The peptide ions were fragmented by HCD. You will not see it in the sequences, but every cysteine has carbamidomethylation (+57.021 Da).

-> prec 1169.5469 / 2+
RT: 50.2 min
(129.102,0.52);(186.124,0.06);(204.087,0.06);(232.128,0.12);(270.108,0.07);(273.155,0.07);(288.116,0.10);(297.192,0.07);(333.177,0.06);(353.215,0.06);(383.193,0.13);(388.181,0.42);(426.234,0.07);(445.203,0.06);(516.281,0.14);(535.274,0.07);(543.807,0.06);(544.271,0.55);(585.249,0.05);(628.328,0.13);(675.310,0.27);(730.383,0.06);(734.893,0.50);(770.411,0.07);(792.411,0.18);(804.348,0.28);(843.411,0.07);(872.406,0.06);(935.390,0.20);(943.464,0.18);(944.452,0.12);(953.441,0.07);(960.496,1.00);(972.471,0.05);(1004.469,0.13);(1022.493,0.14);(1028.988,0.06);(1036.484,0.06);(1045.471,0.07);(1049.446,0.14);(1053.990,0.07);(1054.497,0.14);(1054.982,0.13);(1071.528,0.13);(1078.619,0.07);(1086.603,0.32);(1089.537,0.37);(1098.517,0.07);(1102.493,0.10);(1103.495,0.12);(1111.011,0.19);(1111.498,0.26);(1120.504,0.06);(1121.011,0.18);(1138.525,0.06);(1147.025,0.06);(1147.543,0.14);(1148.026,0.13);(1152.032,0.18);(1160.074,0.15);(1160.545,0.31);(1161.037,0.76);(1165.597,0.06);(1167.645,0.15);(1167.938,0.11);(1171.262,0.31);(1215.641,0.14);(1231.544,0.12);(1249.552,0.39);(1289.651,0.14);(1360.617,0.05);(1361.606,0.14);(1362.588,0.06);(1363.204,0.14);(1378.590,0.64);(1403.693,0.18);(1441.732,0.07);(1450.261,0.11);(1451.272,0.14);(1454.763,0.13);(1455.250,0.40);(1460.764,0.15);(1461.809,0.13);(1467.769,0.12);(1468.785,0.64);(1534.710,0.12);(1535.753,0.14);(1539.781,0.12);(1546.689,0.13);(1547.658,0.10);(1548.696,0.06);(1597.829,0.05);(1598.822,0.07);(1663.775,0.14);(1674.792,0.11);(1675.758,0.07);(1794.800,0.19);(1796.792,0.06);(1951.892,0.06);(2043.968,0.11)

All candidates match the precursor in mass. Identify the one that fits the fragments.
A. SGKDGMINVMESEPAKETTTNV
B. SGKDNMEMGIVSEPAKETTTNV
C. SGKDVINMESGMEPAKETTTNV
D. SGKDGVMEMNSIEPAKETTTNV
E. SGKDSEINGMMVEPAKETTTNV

The answer is D. Looking at matched b and y ions, we get 16 for A, 14 for B, 14 for C, 24 for D and 14 for E.

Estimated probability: 0.99
Fragment matches: 232.128 [y2], 333.177 [y3], 535.274 [y5], 792.411 [y7], 960.496 [y9], 1089.537 [y10], 1289.651 [y12], 1403.693 [y13], 1663.775 [y15], 1794.800 [y16], 273.155 [b3], 388.181 [b4], 445.203 [b5], 544.271 [b6], 675.310 [b7], 804.348 [b8], 935.390 [b9], 1049.446 [b10], 1249.552 [b12], 1378.590 [b13], 1546.689 [b15], 1674.792 [b16], 1053.990 [b20^2], 1111.011 [b21^2], 943.464 [y9-NH3], 1071.528 [y10-H2O], 1231.544 [b12-H2O], 1045.471 [b20-NH3^2], 1102.493 [b21-NH3^2], 1160.545 [prec-H2O^2], 1161.037 [prec-NH3^2], 186.124 [int. GK], 297.192 [int. PAK], 426.234 [int. EPAK], 628.328 [int. PAKETT], 1054.497 [b20^2+i]